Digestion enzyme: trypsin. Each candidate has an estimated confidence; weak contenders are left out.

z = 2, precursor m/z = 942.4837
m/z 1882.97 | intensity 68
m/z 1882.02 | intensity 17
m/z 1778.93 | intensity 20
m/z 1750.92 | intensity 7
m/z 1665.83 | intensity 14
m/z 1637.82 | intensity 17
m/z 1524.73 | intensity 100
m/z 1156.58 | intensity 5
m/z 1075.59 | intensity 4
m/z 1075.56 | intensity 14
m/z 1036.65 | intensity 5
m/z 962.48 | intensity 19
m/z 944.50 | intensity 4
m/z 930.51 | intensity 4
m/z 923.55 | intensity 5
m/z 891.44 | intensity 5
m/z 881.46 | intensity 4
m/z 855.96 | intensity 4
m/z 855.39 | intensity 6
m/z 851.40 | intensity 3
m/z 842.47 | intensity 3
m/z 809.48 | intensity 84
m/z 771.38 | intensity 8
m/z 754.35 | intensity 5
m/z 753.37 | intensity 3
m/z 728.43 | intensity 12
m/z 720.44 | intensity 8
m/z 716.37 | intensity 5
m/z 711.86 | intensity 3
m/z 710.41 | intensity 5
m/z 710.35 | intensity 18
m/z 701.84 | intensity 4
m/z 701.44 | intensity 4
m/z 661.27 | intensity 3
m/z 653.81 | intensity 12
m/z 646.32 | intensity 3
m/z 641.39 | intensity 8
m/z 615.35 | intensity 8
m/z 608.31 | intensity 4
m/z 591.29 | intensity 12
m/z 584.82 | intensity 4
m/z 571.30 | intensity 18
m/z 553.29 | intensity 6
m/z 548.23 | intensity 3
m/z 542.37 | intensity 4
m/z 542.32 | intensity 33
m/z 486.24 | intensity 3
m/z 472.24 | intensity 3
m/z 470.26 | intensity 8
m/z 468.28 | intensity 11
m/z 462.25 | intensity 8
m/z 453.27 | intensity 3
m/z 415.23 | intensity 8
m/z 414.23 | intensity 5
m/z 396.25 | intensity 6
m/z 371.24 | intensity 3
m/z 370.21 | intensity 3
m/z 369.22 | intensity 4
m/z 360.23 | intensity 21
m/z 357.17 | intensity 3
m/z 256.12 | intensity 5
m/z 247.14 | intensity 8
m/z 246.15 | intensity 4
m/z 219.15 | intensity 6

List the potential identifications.
VFIPASLVSDTYEKDLS
Match probability: 99%

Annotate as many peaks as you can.
a2: 219.15
b3: 360.23
y4: 462.25
int PASLV: 468.28
y5: 591.29
b6: 615.35
b7: 728.43
y6: 754.35
b8-H2O: 809.48
b16-NH3 2+: 881.46
y14: 1524.73
y15: 1637.82
b15: 1665.83
a16: 1750.92
b16: 1778.93

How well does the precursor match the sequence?
Calculation gives m/z 942.4855, hence an error of -1.9 ppm.

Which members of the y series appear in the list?
y4, y5, y6, y14 and y15.

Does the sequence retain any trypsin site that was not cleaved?
1, C-terminal to K14.

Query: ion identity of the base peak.
What appears at m/z 1524.73 is y14, namely the last 14 residues (PASLVSDTYEKDLS), charge 1+.